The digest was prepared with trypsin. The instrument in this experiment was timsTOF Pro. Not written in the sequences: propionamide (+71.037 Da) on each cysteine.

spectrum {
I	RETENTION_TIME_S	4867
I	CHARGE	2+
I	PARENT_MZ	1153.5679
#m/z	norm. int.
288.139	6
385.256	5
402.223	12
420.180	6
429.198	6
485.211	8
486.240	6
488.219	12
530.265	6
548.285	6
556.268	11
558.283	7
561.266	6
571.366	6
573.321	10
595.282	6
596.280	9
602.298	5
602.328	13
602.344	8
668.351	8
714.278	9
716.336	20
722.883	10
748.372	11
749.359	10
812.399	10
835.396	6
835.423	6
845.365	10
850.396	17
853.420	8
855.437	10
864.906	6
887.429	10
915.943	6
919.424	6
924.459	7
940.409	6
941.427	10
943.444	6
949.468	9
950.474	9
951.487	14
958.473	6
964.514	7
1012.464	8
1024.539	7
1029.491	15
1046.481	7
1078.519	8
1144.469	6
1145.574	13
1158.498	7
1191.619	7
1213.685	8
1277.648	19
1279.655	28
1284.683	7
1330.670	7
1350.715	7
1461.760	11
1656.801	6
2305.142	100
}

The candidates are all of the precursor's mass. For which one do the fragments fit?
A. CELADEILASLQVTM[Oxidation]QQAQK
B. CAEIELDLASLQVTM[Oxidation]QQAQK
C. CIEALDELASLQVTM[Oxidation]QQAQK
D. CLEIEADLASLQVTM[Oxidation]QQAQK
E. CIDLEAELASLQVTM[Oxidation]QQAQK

C, i.e. CIEALDELASLQVTM[Oxidation]QQAQK.

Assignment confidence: 0.99
Interpreted peaks:
b6: 716.34
y11: 1277.65
y7: 850.40
b9: 1029.49
y5: 602.33
b4: 488.22
y13: 1461.76
y6: 749.36
y13-NH3²⁺: 722.88
b7: 845.37
y8: 949.47
y8 M+1: 950.47
y15²⁺: 853.42
y12-CH4SO: 1284.68
y12-H2O: 1330.67
int EALD: 429.20
b2: 288.14
b8: 958.47